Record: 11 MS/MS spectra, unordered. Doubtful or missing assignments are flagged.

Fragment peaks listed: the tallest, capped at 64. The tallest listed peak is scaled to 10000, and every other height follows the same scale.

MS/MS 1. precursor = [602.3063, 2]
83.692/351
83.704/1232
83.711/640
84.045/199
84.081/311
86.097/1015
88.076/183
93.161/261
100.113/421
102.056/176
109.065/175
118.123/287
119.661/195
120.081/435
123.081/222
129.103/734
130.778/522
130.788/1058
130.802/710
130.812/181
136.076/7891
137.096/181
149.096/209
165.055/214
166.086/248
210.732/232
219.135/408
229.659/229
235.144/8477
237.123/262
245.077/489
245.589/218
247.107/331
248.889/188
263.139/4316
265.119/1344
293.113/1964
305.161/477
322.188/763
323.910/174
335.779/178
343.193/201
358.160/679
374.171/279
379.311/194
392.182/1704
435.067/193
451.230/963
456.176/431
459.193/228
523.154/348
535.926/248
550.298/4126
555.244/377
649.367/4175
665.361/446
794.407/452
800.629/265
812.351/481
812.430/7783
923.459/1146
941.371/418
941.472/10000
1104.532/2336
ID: VYEYVVERF
ID confidence: 99%
Next best: none
Modifications: none
Formula: C58H82N12O16
Backbone bonds with an ion: 8 of 8
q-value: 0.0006
Marked peaks: y7 (941.472), a2 (235.144), immonium Y (136.076), y6 (812.430), b2 (263.139), y5 (649.367), y4 (550.298), y8 (1104.532), internal-YE (293.113), b3 (392.182), internal-YE-CO (265.119), y7-H2O (923.459), y3 (451.230), y2 (322.188), y2-NH3 (305.161), immonium F (120.081), internal-YEY (456.176), b4 (555.244), b3-H2O (374.171), y1 (166.086), immonium E-H2O (84.045), immonium E (102.056)

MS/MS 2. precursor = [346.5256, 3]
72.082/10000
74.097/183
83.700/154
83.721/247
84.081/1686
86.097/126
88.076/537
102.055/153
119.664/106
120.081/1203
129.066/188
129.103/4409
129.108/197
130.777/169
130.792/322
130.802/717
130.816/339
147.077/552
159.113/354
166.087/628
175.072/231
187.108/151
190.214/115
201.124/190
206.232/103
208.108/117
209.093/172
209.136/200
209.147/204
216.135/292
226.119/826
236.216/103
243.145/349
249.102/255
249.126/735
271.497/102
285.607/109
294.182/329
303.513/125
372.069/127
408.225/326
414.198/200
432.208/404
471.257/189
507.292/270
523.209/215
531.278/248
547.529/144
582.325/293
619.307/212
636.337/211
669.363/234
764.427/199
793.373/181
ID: VSSKEVNKF
ID confidence: 99%
Next best: none
Modifications: none
Formula: C46H76N12O15
Backbone bonds with an ion: 7 of 8
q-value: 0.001
Marked peaks: immonium V (72.082), immonium K-NH3 (84.081), immonium F (120.081), y1 (166.087), internal-SS-CO (147.077), internal-SSKE (432.208), a2 (159.113), internal-NK (243.145), y2 (294.182), y3 (408.225), internal-SK (216.135), y4 (507.292), b5 (531.278), internal-SS (175.072), y5-NH3 (619.307), y5 (636.337), y6 (764.427), internal-KEVN (471.257), immonium E (102.055), b2 (187.108)

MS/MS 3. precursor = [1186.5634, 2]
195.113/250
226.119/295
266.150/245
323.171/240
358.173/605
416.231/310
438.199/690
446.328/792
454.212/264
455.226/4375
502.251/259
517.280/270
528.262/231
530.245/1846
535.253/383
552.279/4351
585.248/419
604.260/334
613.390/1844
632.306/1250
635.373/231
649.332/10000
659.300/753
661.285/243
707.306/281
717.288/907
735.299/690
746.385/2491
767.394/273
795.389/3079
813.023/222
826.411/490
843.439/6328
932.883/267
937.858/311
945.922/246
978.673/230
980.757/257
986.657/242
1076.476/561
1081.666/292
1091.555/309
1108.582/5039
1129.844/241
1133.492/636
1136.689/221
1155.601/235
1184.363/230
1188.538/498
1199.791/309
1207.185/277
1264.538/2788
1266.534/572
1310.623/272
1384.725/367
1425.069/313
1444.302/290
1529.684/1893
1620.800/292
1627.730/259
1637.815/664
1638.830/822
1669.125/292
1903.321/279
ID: MGMGVAGMPPFGMPPAPPPPPPQN
ID confidence: 90%
Next best: none
Modifications: none
Formula: C107H162N26O27S4
Backbone bonds with an ion: 11 of 23
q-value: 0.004
Marked peaks: y6 (649.332), y8 (843.439), y11 (1108.582), y4 (455.226), y5 (552.279), b13 (1264.538), y7 (746.385), b16 (1529.684), internal-PPFGM (530.245), y6-NH3 (632.306), b8-H2O (717.288), y16 isotope (1638.830), y4-NH3 (438.199), b8 (735.299), y16 (1637.815), b12 (1133.492), y3 (358.173), b11 (1076.476), y8-NH3 (826.411), y5-NH3 (535.253), b7 (604.260), y11-NH3 (1091.555), internal-PQ (226.119), y16-NH3 (1620.800), a8 (707.306), internal-PPPPQ (517.280), internal-PP (195.113), internal-PPA (266.150), internal-PPQ (323.171)

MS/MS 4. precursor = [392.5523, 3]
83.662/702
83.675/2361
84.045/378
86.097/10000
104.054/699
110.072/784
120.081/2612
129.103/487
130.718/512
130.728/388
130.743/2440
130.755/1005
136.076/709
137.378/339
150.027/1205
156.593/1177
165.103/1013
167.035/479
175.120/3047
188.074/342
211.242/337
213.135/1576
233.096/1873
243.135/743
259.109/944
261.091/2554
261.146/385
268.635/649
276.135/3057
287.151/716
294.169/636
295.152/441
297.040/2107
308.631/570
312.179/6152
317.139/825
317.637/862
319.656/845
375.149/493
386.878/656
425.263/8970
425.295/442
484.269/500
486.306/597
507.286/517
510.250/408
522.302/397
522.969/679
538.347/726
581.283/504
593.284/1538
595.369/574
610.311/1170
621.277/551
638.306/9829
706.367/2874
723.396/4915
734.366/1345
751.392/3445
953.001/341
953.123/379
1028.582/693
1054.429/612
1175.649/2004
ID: FRYNGLIHR
ID confidence: 99%
Next best: none
Modifications: none
Formula: C54H82N18O12
Backbone bonds with an ion: 6 of 8
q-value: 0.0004
Marked peaks: immonium L/I (86.097), b5 (638.306), y3 (425.263), y2 (312.179), a6 (723.396), b6 (751.392), y1 (175.120), immonium F (120.081), parent (1175.649), y3++ (213.135), b6-NH3 (734.366), y2++ (156.593), a5 (610.311), b5++ (319.656), immonium H (110.072), y4 (538.347), b2-NH3 (287.151), immonium Y (136.076), y8 (1028.582), parent-NH3+++ (386.878), y2-H2O (294.169), y5 (595.369), b5-NH3 (621.277), b4 (581.283), y2-NH3 (295.152)

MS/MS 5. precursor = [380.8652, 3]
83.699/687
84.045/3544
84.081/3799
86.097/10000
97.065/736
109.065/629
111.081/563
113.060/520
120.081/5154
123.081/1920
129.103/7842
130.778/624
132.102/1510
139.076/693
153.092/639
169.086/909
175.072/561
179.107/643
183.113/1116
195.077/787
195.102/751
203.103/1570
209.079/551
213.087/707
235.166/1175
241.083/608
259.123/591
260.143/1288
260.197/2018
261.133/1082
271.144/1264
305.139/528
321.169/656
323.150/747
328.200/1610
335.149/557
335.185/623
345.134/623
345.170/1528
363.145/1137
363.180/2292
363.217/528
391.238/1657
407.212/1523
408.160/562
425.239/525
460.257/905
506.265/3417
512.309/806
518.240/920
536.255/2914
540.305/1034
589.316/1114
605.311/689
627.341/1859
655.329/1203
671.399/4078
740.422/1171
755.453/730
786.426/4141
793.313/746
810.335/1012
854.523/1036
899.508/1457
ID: KMFEVDMKI
ID confidence: 99%
Next best: none
Modifications: none
Formula: C51H85N11O14S2
Backbone bonds with an ion: 7 of 8
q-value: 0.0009
Marked peaks: immonium L/I (86.097), immonium F (120.081), immonium K-NH3 (84.081), immonium E-H2O (84.045), y4 (506.265), b4 (536.255), y2 (260.197), y3 (391.238), b3 (407.212), y1 (132.102), b2 (260.143), b4-H2O (518.240), b3-H2O++ (195.102), internal-MFE (408.160)

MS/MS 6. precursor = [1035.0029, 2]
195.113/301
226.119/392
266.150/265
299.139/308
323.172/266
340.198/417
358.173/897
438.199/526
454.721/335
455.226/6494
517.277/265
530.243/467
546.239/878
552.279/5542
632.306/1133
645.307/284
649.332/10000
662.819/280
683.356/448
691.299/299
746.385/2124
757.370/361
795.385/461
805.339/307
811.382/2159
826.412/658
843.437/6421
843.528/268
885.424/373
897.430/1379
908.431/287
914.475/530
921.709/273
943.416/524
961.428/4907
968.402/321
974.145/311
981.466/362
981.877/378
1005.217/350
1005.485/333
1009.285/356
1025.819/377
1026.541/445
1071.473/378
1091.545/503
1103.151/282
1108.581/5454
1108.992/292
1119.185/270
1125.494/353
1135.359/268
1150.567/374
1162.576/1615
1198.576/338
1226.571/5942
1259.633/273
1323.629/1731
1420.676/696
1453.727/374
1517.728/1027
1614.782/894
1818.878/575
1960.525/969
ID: GVAGMPPFGM(+15.99)PPAPPPPPPQN
ID confidence: 90%
Next best: none
Modifications: oxidation on M10
Formula: C95H141N23O25S2
Backbone bonds with an ion: 9 of 20
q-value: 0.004
Marked peaks: y6 (649.332), y4 (455.226), y8 (843.437), b13 (1226.571), y5 (552.279), y11 (1108.581), b10 (961.428), y7 (746.385), b14 (1323.629), b13-CH4SO (1162.576), b10-CH4SO (897.430), y6-NH3 (632.306), b16 (1517.728), y3 (358.173), b17 (1614.782), internal-PPFGM(+15.99) (546.239), b15 (1420.676), y8-NH3 (826.412), y9 (914.475), y4-NH3 (438.199), b10-H2O (943.416), y11-NH3 (1091.545), internal-PQ (226.119), b16-CH4SO (1453.727), b8 (757.370), a13 (1198.576), internal-PP (195.113), b14-CH4SO (1259.633), internal-PPQ (323.172), internal-PPA (266.150), internal-PPPPQ (517.277)

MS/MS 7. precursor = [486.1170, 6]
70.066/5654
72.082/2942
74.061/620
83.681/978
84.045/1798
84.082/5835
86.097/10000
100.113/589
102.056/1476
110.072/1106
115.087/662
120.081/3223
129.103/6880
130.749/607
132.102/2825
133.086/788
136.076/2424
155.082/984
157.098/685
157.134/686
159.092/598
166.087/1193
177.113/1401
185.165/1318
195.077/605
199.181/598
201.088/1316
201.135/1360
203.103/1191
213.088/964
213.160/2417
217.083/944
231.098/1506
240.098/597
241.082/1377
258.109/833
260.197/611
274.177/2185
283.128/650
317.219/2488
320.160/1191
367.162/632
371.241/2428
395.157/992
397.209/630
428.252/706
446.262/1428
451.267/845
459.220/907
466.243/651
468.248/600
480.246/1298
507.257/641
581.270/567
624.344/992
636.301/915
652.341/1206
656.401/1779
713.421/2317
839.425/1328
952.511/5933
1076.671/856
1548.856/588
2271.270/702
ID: KKQKQNRPIPQWIRMKTGNKIRY
ID confidence: 60%
Next best: none of these (confidence 40%)
Marked peaks: immonium L/I (86.097), b2++ (129.103), immonium K-NH3 (84.082), immonium P (70.066), immonium Y (136.076), immonium Q-NH3 (84.045), y3 (451.267), y18 (2271.270), immonium T (74.061), immonium W (159.092), y12-NH3 (1548.856)

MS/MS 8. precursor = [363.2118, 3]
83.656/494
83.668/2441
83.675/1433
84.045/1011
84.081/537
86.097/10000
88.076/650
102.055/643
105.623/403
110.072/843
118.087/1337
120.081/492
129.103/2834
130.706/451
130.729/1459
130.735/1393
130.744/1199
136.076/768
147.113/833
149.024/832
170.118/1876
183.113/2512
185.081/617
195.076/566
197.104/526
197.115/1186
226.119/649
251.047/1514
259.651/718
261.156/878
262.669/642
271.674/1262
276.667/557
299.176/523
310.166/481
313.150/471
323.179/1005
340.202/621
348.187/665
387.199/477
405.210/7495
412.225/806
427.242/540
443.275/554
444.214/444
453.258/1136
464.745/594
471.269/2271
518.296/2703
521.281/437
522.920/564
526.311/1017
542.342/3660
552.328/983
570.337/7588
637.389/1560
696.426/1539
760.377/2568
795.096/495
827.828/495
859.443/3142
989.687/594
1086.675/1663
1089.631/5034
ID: GRVGTVIGSNK
ID confidence: 99%
Next best: none
Modifications: none
Formula: C45H82N16O15
Backbone bonds with an ion: 6 of 10
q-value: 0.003
Marked peaks: immonium L/I (86.097), b6 (570.337), y4 (405.210), a6 (542.342), y1-H2O (129.103), y5 (518.296), b5 (471.269), b5-H2O (453.258), b6-H2O (552.328), y2 (261.156), y1 (147.113), y5++ (259.651), y3 (348.187), b6-H2O++ (276.667), a5 (443.275), immonium K-NH3 (84.081), b2-NH3 (197.104), y4-H2O (387.199)

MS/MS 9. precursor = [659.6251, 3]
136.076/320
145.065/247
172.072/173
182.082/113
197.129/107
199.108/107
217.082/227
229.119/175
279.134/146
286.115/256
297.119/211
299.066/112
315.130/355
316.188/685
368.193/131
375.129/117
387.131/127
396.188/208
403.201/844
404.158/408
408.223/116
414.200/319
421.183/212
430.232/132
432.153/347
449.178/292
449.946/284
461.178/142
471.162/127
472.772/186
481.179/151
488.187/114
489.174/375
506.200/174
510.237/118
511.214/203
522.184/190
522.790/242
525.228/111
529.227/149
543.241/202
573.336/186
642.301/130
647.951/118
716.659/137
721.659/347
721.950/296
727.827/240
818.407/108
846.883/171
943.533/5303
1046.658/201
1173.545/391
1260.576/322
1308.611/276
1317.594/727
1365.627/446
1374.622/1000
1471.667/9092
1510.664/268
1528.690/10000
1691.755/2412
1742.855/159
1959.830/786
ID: GGGNYGPGGSGGSGGYGGRSRY
ID confidence: 90%
Next best: none
Modifications: none
Formula: C81H117N29O30
Backbone bonds with an ion: 9 of 21
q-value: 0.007
Marked peaks: y17 (1528.690), y16 (1471.667), y18 (1691.755), y15 (1374.622), y14 (1317.594), y12 (1173.545), b6-NH3 (489.174), b5-NH3 (432.153), y13 (1260.576), immonium Y (136.076), b5 (449.178), b4 (286.115), y16-NH3++ (727.827), a5 (421.183), b6 (506.200), b3 (172.072), b6-H2O (488.187), y1 (182.082)

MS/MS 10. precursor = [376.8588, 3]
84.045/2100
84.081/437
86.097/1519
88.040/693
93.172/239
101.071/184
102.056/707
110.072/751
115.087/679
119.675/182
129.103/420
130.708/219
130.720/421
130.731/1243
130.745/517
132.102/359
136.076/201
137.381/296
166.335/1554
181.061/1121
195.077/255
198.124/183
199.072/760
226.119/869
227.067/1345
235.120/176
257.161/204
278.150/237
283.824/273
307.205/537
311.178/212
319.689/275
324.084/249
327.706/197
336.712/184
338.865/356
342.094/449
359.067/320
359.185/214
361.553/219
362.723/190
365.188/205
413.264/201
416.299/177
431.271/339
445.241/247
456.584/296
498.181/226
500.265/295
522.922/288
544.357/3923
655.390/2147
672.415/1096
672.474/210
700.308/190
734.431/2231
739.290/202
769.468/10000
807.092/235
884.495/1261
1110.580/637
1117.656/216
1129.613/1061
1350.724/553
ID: EDDPQGARKI
ID confidence: 99%
Next best: none
Modifications: none
Formula: C46H77N15O18
Backbone bonds with an ion: 7 of 9
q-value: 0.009
Marked peaks: y7 (769.468), y5 (544.357), y6-NH3 (655.390), immonium E-H2O (84.045), immonium L/I (86.097), b2-H2O (227.067), y8 (884.495), y6 (672.415), internal-PQ (226.119), a1 (102.056), immonium D (88.040), b3-H2O (342.094), immonium K-NH3 (84.081), y1 (132.102), y9++ (500.265), y7+++ (257.161), internal-GARK (413.264), y6++ (336.712), immonium Q (101.071), internal-PQ-CO (198.124), y3 (416.299)

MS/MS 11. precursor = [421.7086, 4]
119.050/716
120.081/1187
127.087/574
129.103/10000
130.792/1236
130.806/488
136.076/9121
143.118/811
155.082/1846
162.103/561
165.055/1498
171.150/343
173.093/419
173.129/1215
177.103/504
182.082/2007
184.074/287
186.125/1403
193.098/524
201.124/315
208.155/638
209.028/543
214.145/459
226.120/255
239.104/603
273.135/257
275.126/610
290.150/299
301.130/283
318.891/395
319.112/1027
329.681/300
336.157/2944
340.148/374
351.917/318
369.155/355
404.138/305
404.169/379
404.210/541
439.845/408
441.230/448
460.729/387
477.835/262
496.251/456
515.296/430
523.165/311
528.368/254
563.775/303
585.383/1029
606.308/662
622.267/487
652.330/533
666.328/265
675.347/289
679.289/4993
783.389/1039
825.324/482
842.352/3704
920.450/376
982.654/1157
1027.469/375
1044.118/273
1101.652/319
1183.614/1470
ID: HHRINFDKYHPGY
ID confidence: 98%
Next best: none
Modifications: none
Formula: C78H106N24O19
Backbone bonds with an ion: 7 of 12
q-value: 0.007
Marked peaks: immonium Y (136.076), y3 (336.157), y1 (182.082), immonium F (120.081), b9++ (606.308), b2 (275.126), y2 (239.104), b7++ (460.729), b7 (920.450), b5++ (329.681), b10-NH3++ (666.328)

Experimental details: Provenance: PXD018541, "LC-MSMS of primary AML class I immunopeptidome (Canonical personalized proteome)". Species sampled: Homo sapiens. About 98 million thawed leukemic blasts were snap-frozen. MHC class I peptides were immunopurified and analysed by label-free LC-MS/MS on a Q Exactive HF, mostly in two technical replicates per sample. Proteolytic digestion was not part of the sample preparation. Recorded on Q Exactive HF.